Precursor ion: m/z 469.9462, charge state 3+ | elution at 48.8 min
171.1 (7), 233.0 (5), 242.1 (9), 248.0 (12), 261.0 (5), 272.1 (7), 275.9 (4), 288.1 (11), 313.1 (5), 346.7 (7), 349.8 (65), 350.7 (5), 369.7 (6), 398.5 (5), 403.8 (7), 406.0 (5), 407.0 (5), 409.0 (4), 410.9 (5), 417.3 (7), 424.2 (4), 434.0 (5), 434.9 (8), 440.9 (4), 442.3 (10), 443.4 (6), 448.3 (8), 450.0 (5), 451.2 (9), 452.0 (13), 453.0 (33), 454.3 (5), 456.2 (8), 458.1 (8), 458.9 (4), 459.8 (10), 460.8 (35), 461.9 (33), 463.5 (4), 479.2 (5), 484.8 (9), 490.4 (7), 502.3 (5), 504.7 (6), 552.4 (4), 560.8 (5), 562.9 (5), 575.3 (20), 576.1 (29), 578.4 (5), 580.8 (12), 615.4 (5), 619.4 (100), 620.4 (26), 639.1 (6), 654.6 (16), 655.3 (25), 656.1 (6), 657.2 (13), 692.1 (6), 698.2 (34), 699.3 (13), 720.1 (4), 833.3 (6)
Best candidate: VALEHGLILVDTK (confidence 0.99)
Modified residues: none; Formula: C64H110N16O19; Share of listed intensity explained: 26%; Cleavages seen: 5 of 12; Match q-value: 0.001; Observed mass: 1406.817 Da; Order taken from the database: E4-I8, L9-D11, T12-K13
Peak annotations:
b2: 171.1
y2: 248.0
y5^2: 288.1
b8^2: 417.3
y10^2: 562.9
y5: 575.3
b11^2: 580.8
y11^2: 619.4
y12^2: 655.3
b8: 833.3

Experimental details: Protein cleavage by trypsin. Tandem mass spectra were obtained by CID. MS2 resolution: low (0.5 m/z tolerance).